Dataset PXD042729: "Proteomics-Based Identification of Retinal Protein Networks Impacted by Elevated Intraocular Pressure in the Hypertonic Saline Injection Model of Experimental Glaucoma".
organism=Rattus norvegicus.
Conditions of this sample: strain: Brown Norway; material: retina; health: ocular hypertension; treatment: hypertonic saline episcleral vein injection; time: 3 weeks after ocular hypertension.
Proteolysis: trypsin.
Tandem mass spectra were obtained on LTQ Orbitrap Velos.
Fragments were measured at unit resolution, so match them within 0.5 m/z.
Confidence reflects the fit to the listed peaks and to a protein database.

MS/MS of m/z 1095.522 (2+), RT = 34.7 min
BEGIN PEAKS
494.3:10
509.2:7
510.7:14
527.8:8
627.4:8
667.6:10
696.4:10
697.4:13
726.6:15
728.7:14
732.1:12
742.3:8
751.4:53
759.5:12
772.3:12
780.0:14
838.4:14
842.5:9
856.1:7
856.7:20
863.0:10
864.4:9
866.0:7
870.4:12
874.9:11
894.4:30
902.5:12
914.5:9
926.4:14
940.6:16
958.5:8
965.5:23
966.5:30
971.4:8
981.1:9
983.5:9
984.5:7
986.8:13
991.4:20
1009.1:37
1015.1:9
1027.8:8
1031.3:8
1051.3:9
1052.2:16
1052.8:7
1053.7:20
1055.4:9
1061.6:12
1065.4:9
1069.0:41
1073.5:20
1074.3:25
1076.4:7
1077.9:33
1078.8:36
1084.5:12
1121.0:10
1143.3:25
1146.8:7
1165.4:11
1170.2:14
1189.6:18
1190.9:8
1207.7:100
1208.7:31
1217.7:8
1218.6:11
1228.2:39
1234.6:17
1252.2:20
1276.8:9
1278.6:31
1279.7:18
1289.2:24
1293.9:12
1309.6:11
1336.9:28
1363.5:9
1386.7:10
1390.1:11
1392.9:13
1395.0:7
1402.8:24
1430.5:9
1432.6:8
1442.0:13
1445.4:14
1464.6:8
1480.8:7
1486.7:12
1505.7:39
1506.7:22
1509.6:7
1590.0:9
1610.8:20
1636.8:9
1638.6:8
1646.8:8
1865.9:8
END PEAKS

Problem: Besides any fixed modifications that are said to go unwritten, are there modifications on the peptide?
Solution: Yes, the following: carbamidomethylation on C18.

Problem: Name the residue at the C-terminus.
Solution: The residue is lysine (K).

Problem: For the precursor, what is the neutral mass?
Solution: 2189.029 Da. Working: subtract the proton mass 1.00728 from the m/z, then multiply by 2.

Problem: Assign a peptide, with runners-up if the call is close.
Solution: EQLDQANLANQTLSEDIC[Carbamidomethyl]K
Chance of being right: 99%

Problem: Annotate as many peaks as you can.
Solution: y(6) (751.4) | y(7) (864.4) | y(8) (965.5) | y(10) (1207.7) | y(11) (1278.6) | y(12)^2 (696.4) | y(13) (1505.7) | b(9) (983.5) | y(9)-NH3 (1076.4) | y(10)-H2O (1189.6) | b(8)-H2O (894.4) | b(9)-NH3 (966.5) | b(12)-NH3 (1309.6) | b(14)-NH3 (1509.6) | b(17)-H2O (1865.9) | y(10) isotope (1208.7) | y(11) isotope (1279.7) | y(13) isotope (1506.7)

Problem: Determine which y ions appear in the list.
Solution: y6, y7, y8, y10, y11, y12 and y13.